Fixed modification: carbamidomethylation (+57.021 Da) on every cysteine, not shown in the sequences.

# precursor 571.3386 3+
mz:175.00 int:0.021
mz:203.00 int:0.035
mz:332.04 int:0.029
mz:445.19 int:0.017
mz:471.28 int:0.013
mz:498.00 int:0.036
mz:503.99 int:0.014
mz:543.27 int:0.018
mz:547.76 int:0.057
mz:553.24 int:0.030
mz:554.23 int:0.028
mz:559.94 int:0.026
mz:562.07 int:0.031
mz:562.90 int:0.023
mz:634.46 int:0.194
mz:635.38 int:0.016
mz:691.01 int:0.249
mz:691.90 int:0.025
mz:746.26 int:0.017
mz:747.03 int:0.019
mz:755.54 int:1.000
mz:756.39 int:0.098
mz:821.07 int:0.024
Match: AMEIIQQAFINVAK(+4.03)K(+4.03)
Confidence: very likely
Next best: none found
Modified residues: a SILAC label on K14 and a SILAC label on K15; Monoisotopic mass: 1710.9942 Da; Precursor mass error: -0.1 ppm; Backbone bonds with an ion: 4 of 14; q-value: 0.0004; Neutral mass: 1710.994 Da; Residues whose order the peaks leave open: I5-K15
Ion assignments: 175.00 [a(2)+] | 203.00 [b(2)+] | 332.04 [b(3)+] | 445.19 [b(4)+] | 547.76 [y(14)+++] | 634.46 [y(11)++] | 691.01 [y(12)++] | 755.54 [y(13)++] | 821.07 [y(14)++]

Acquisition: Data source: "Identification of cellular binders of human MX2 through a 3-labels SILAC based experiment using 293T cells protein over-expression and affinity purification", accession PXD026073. In terms of species, the sample is from Homo sapiens. Proteolysis was carried out with trypsin. Instrument: LTQ Orbitrap Velos. Fragment m/z values are accurate only to about 0.5.